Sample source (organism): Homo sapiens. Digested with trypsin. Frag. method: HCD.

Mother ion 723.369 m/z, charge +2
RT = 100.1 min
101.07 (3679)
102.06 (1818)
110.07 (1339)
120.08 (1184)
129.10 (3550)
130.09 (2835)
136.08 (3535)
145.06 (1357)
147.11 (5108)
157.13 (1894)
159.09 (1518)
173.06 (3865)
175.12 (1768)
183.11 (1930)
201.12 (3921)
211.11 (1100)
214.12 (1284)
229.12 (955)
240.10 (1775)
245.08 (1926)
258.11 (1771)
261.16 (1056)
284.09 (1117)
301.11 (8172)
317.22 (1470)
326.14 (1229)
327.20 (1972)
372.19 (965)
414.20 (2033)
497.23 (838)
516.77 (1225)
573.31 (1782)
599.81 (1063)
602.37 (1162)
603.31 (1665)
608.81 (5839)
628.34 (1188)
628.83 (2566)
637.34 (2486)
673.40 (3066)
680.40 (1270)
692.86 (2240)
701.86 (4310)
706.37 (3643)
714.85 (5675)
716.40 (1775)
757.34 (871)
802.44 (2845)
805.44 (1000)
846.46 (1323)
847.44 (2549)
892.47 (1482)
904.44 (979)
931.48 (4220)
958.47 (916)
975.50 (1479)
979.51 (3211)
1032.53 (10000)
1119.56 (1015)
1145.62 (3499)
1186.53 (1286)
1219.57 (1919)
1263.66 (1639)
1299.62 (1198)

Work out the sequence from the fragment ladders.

The 2+ precursor ion, m/z 723.369, has neutral mass 1444.723 Da.

Starting from water plus a proton (19.018), the y series reads from the C-terminus:
y1 147.11: +128.09 = K
y3 317.22: +170.11 = a gap that fits A + V, or G + L/I (order open)
y5 602.37: +285.15 = a gap that fits E + R, or V + W (order open)
y6 673.40: +71.03 = A
y7 802.44: +129.04 = E
y8 931.48: +129.04 = E
y9 1032.53: +101.05 = T
y10 1145.62: +113.09 = L/I
Subtracting the last y ion from MH+: 300.11 = a gap that fits H + Y, or N + W (order open)

b ions, from the N-terminus, starting at a proton (1.007):
b? 173.06: +172.05 = a gap that fits D + G (order open)
b? 301.11: +128.05 = Q
b? 414.20: +113.09 = L/I
b? 1186.53: +772.33 = an open gap
b? 1299.62: +113.09 = L/I
Going from the last b ion to the whole peptide (MH+ minus water): 128.10 = K

The complement of y 317.22 lies 57.01 from b 1186.53: G

Combined: [172.05 Da]QLTEEA[285.15 Da]GLK. These steps give only the mass of each gap. L is written for L/I.

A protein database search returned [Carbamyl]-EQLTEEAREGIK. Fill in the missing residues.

The gap of 172.05 is [Carbamyl]-E, calculated 172.048.
The gap of 285.15 is RE, calculated 285.144.
Calculated mass 1444.716 Da; observed 1444.723 Da.

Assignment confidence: 99%
Matched peaks: Imm-Q at 101.07 | Imm-E at 102.06 | y1-H2O at 129.10 | y1-NH3 at 130.09 | a1 at 145.06 | y1 at 147.11 | b1 at 173.06 | b2-NH3 at 284.09 | b2 at 301.11 | y3 at 317.22 | b3 at 414.20 | b4-H2O at 497.23 | y9++ at 516.77 | y10++ at 573.31 | y5 at 602.37 | y11-H2O++ at 628.34 | y11-NH3++ at 628.83 | y11++ at 637.34 | y6 at 673.40 | prec-NH3++ at 714.85 | y7 at 802.44 | y8 at 931.48 | y9 at 1032.53 | y10 at 1145.62 | b10 at 1186.53 | b11 at 1299.62